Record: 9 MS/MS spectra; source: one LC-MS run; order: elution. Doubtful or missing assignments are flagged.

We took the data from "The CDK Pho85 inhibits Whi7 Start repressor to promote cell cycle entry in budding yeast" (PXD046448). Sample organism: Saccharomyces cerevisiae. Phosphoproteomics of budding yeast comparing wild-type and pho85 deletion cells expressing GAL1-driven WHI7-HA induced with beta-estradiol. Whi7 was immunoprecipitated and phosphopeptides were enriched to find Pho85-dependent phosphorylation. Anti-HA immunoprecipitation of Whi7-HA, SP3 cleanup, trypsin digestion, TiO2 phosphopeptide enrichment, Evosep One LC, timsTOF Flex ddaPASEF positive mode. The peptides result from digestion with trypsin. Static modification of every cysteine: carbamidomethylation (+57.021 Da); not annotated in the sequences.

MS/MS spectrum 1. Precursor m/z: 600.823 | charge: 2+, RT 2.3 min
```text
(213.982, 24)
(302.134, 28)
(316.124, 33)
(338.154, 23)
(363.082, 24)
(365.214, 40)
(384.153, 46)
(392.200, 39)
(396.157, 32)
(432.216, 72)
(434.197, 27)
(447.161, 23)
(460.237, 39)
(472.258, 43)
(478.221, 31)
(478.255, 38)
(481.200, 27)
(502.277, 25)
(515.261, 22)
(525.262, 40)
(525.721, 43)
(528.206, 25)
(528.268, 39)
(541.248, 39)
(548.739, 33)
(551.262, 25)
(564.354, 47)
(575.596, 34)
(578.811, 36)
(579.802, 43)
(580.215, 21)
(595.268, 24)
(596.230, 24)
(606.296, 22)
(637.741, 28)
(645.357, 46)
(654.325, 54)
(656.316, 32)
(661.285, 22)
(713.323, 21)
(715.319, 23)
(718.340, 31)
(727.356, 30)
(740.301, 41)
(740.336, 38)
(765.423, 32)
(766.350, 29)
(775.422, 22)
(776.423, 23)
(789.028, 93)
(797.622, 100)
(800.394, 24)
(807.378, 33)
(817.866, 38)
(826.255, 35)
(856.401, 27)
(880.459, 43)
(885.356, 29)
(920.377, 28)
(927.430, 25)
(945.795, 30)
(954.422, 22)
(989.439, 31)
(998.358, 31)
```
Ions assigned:
y5 564.354
y7 +SN 765.423
y10-17^2 528.268
Candidates: {"KGSYSNKFAAK": "low, 60%"}

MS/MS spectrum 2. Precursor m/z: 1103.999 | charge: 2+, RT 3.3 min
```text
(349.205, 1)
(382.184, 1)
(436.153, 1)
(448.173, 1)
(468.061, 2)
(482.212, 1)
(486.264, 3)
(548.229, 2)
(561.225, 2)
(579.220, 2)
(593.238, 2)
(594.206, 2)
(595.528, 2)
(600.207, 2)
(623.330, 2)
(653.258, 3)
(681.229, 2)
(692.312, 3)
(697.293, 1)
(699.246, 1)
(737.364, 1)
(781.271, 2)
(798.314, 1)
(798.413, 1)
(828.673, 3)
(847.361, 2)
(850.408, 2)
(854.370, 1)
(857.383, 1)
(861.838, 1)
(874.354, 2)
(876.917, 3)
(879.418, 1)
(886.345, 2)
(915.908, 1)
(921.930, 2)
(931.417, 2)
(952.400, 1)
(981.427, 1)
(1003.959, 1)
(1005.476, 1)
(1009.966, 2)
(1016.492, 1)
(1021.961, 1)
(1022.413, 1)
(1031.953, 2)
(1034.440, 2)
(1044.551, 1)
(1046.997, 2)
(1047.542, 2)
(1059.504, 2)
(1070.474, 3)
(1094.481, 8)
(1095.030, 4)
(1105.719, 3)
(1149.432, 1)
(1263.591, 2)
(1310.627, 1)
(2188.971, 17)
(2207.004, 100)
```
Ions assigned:
y3 +TTK 349.205
y4 +H 486.264
y5 +H 623.330
y6 +N 737.364
y9 +GLH 1044.551
y11 +HE 1310.627
y14^2 +SVV 798.413
y16^2 +SC 921.930
y18^2 +SY 1046.997
b6 699.246
b7 +V 798.314
b9 +VH 1034.440
b5-18 594.206
b6-18 681.229
b7-17 781.271
b18-18^2 1021.961
precursor 2207.004
Candidates: {"NSYSCSVVHEGLHNHHTTK": "high, 90%"}
Share of listed intensity explained: 56%; Residues whose order the peaks leave open: S2-Y3, S4-C5, G11-H13, T17-K19

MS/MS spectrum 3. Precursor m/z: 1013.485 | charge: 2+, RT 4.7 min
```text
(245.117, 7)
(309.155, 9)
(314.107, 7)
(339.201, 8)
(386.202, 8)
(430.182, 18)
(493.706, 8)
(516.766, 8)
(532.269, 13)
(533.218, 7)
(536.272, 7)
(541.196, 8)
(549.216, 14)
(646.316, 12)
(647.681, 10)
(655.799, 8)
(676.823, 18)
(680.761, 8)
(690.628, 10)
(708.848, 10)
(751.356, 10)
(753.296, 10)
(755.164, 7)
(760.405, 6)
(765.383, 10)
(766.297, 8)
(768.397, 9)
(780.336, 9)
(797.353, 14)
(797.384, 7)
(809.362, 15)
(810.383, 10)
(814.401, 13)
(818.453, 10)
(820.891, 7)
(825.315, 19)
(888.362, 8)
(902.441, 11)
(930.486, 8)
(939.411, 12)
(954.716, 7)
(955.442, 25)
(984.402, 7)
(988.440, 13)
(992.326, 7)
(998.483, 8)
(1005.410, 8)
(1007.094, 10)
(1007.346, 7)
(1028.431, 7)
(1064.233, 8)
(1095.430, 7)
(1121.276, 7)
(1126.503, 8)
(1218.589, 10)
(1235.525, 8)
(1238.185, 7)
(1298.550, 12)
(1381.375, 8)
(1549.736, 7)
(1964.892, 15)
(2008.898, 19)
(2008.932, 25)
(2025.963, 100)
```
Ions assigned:
y4 532.269
y5 +N 646.316
b7 814.401
y3-18 386.202
y7-17 939.411
b3-17 339.201
b7-17 797.384
precursor 2025.963
Candidates: {"KLNQSNEQQFYNQQEK": "low, 60%"}

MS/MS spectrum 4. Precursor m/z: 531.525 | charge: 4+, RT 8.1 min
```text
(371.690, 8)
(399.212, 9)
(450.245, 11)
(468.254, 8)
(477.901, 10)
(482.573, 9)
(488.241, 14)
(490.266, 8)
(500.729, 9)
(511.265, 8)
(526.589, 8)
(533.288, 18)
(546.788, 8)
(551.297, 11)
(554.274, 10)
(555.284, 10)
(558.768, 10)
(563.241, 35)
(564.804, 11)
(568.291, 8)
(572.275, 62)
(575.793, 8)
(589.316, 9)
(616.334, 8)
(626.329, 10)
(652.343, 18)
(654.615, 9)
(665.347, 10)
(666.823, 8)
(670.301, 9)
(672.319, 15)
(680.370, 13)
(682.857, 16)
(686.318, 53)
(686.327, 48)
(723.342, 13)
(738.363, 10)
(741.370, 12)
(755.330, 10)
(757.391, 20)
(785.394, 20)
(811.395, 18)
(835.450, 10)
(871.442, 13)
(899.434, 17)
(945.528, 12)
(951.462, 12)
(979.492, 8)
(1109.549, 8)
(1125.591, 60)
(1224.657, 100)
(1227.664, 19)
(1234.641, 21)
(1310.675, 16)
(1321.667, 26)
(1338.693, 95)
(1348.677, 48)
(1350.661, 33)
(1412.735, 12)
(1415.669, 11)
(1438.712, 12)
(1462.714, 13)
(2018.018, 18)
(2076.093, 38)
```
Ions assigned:
y3 +SHR 399.212
y5 +WS 672.319
y9 1125.591
y10 +V 1224.657
y11 +N 1338.693
y15^3 589.316
b5 572.275
b6 +N 686.318
b7 +V 785.394
b8 +N 899.434
y6-17 811.395
y8-17^2 511.265
y11-17 1321.667
y17-18 2018.018
b5-18 554.274
a7 757.391
a8 871.442
Candidates: {"SNRVDNVNVSPLRWSSHR": "high, 90%"}
Share of listed intensity explained: 45%; Protein match: Protein SRL3 (SRL3, P36167); Residues whose order the peaks leave open: S1-R3, V4-D5, S10-R13, W14-S15, S16-R18

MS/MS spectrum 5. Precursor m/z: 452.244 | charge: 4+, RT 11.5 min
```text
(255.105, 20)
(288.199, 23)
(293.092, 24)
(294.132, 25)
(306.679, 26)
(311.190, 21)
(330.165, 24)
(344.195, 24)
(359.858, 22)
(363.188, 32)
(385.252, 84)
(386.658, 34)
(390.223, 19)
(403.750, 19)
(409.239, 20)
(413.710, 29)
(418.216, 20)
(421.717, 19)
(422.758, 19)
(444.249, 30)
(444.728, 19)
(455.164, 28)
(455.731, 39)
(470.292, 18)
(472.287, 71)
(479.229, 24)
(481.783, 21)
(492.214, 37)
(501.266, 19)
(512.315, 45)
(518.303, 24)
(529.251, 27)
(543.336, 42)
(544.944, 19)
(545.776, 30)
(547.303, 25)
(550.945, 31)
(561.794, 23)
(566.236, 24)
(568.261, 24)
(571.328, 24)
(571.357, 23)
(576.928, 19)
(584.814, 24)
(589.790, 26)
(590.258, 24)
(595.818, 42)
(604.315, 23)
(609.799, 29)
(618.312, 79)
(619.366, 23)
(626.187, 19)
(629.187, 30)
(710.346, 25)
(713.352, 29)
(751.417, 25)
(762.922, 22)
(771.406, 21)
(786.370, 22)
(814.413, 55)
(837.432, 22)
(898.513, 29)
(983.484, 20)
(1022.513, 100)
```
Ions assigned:
y2 +LR 288.199
y3 +P 385.252
y4 +S 472.287
y5 +V 571.357
y8 +NVN 898.513
b9 1022.513
b11^2 +VN 618.312
b11-17^2 609.799
Candidates: {"HAKSNRVDNVNVSPLR": "high, 90%"}
Share of listed intensity explained: 23%; Protein match: Protein SRL3 (SRL3, P36167); Residues whose order the peaks leave open: H1-D8, V10-N11, L15-R16

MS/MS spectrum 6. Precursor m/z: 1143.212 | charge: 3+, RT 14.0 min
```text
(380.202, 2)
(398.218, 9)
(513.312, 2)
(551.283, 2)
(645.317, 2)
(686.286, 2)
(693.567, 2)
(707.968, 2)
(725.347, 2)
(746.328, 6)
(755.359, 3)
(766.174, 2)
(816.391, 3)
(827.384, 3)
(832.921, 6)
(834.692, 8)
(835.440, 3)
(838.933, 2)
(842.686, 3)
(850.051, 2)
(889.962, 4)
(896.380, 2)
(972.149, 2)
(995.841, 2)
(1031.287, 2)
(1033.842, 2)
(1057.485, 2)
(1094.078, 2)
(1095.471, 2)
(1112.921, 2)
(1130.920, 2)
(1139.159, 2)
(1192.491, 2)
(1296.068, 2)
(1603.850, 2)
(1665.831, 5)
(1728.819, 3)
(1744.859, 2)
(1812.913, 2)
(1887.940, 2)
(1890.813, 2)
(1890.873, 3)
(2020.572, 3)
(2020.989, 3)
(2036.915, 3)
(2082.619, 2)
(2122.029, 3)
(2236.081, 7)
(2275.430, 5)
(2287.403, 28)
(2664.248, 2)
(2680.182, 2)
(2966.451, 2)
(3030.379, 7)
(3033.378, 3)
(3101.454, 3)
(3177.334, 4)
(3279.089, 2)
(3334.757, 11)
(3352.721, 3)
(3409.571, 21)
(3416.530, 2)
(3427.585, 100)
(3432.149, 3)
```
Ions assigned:
y6 746.328
y9 +DSF 1095.471
y10 +P 1192.491
y26 3030.379
b3 +HFL 398.218
b14^2 832.921
b17 +INE 2020.989
b18 +T 2122.029
b19 +N 2236.081
b3-18 380.202
b23-18 2664.248
precursor 3427.585
Candidates: {"HFLPILQQYHDTGNINETNPDSFPTDEER": "high, 90%"}
Share of listed intensity explained: 45%; Protein match: Regulatory protein SWI6 (SWI6, P09959); Residues whose order the peaks leave open: H1-L3, P4-N14, I15-E17, D21-F23, P24-R29

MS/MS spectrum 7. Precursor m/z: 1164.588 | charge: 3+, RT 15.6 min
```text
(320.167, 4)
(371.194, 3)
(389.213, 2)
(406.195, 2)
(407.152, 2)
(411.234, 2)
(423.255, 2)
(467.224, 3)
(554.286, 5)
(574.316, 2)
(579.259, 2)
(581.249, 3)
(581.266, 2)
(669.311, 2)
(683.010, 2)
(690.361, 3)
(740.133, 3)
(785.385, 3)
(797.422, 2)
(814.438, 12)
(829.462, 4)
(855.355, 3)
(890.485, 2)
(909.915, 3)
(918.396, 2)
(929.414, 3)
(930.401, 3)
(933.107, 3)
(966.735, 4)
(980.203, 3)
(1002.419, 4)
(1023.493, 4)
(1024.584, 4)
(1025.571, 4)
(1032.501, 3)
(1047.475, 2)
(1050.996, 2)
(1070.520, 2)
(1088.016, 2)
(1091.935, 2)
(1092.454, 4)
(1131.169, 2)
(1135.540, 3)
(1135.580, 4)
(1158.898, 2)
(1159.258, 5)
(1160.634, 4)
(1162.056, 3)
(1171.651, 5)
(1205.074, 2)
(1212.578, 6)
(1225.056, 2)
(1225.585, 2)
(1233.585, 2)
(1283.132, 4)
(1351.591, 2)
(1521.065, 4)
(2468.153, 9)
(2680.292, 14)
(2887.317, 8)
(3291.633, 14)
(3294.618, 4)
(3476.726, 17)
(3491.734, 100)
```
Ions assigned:
y3 +QNK 389.213
y7 814.438
y9 +PI 1024.584
y10 +F 1171.651
y28 3291.633
y29^3 +I 1135.580
b4 467.224
b5 +N 581.266
b8 +SFN 929.414
b10^2 +NN 579.259
b18^2 1023.493
b21 +QFF 2468.153
b22^2 +P 1283.132
y7-17 797.422
b3-18 320.167
b16-17^2 909.915
b21-18^2 1225.585
precursor-17^3 1158.898
precursor 3491.734
Candidates: {"SIHENSFNNNYSATQKPLQFFPIPTNLQNK": "high, 90%"}
Share of listed intensity explained: 53%; Protein match: Regulatory protein SWI4 (SWI4, P25302); Residues whose order the peaks leave open: H3-E4, S6-N8, Y11-L18, Q19-F20, P24-L27, Q28-K30

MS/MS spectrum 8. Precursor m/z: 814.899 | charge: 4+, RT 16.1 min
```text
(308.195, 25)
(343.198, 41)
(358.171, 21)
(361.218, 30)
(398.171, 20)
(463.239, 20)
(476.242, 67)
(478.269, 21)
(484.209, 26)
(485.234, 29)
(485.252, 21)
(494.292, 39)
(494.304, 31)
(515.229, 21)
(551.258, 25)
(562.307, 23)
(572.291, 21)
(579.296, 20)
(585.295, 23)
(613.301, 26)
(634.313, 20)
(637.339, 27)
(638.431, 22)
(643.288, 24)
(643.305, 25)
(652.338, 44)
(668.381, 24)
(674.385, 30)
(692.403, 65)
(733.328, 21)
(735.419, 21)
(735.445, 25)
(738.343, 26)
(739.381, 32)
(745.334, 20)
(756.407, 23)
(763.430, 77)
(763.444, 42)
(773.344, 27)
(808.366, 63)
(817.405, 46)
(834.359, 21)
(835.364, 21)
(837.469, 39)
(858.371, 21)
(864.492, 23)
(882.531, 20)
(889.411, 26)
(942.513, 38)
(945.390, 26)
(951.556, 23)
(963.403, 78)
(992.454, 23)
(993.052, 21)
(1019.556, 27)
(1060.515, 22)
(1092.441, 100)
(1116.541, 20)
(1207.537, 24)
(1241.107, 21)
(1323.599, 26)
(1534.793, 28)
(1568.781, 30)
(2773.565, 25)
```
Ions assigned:
y3 +SVR 361.218
y4 +D 476.242
y7 +END 834.359
y8 +E 963.403
y9 +E 1092.441
b7 808.366
b9 +PS 992.454
y8-18 945.390
b6-18 643.288
internal PPL 308.195
y7 M+1 835.364
Candidates: {"SKNAEMFPSPTPPLVSPTAVIEEENDDSVR": "low, 60%"}

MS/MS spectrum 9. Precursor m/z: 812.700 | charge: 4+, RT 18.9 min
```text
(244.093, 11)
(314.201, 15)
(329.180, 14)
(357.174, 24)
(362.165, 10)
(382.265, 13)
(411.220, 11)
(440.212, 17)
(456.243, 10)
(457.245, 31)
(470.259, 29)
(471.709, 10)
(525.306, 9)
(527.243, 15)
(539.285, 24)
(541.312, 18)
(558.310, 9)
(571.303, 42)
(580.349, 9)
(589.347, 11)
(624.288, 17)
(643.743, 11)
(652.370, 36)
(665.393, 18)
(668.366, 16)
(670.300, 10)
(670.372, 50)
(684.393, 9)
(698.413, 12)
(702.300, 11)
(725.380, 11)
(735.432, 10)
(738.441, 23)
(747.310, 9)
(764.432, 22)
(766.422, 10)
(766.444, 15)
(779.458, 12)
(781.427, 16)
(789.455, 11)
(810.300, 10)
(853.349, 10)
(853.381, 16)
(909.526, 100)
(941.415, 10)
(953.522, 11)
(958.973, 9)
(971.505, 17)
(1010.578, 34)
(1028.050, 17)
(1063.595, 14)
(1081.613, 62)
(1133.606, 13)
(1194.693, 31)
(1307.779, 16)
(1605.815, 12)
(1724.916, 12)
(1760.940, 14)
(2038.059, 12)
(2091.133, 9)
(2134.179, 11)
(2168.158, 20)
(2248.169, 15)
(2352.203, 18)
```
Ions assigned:
y3 +YFK 457.245
y7 909.526
y8 +T 1010.578
y9 +A 1081.613
y9^2 541.312
y15 1724.916
y19 2168.158
y21 +SP 2352.203
b6 670.372
b11 1194.693
b12 +L 1307.779
y3-17 440.212
y10-17^2 589.347
y14-18^2 789.455
y20-17 2248.169
b6-18 652.370
b7-17 766.444
b10-17 1063.595
internal NE 244.093
internal TIN 329.180
internal INE 357.174
internal INEL 470.259
internal PNLDTE 670.300
Candidates: {"VLTINELISPNLDTESNSLLATPARKYFK": "high, 90%"}
Share of listed intensity explained: 52%; Protein match: Protein SRL3 (SRL3, P36167); Residues whose order the peaks leave open: V1-E6, S9-P10, D13-T14, E15-L20, P23-K26, Y27-K29